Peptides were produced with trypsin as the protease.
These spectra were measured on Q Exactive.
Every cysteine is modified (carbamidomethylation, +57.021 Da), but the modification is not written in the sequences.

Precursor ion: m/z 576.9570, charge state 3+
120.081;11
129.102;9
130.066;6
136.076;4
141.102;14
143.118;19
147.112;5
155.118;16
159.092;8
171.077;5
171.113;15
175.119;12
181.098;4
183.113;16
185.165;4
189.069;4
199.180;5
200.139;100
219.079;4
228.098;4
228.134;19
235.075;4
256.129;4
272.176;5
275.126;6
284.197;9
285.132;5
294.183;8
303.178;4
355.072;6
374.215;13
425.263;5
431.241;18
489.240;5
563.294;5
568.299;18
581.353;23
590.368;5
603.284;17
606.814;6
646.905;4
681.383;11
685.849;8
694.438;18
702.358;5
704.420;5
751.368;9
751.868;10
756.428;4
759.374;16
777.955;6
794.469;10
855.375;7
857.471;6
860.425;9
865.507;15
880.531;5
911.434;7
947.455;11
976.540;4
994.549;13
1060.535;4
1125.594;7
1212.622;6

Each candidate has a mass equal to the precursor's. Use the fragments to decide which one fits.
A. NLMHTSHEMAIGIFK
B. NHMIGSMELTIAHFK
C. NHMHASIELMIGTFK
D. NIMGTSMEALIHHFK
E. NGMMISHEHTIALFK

It is D, NIMGTSMEALIHHFK. Matches (b and y ions) = 5 for A, 3 for B, 2 for C, 15 for D and 2 for E.

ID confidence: very strong, 99%
Interpreted peaks:
mz,ion
147.112,y1+
294.183,y2+
431.241,y3+
568.299,y4+
681.383,y5+
794.469,y6+
865.507,y7+
994.549,y8+
1125.594,y9+
563.294,y9++
1212.622,y10+
606.814,y10++
685.849,y12++
751.368,y13++
228.134,b2+
129.102,y1-H2O+
976.540,y8-H2O+
200.139,a2+
189.069,internal MG
219.079,internal SM
275.126,internal HH
120.081,imm. F
751.868,y13++ iso1
Probable co-eluting peptide: AVLLTTALSTGVNDAGAR/3 at m/z 577.32, with b2+ 171.113, y1+ 175.119, b3+ 284.197, y3+ 303.178, y4+ 374.215, y5+ 489.240, y6+ 603.284, y7+ 702.358, y8+ 759.374, y9+ 860.425, y10+ 947.455, y11+ 1060.535